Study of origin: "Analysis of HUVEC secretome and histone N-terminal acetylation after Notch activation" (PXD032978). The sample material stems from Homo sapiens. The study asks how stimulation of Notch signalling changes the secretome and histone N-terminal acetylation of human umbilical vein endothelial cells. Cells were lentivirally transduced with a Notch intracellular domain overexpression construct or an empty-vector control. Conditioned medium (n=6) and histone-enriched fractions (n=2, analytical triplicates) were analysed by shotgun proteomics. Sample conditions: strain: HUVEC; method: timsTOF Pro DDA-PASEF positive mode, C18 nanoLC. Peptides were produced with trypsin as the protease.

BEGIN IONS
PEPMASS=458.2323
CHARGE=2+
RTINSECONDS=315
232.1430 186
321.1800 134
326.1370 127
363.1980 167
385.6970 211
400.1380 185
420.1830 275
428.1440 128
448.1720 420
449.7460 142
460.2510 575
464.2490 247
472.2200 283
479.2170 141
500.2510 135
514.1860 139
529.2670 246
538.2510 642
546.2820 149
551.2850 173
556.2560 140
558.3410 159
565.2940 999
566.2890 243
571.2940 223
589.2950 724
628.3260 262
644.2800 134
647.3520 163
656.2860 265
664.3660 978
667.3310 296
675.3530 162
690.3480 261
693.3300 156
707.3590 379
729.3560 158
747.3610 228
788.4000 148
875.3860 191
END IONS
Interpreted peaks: 363.20: y3 +STR, 464.25: y4 +T, 565.29: y5 +T, 664.37: y6 +V
Rank 1: SYVTTSTR via the M+1 peak
Posterior probability: 85%
Formula: C38H63N11O15
Cleavages seen: 4 of 7
Observed mass: 914.450 Da (M+1 peak)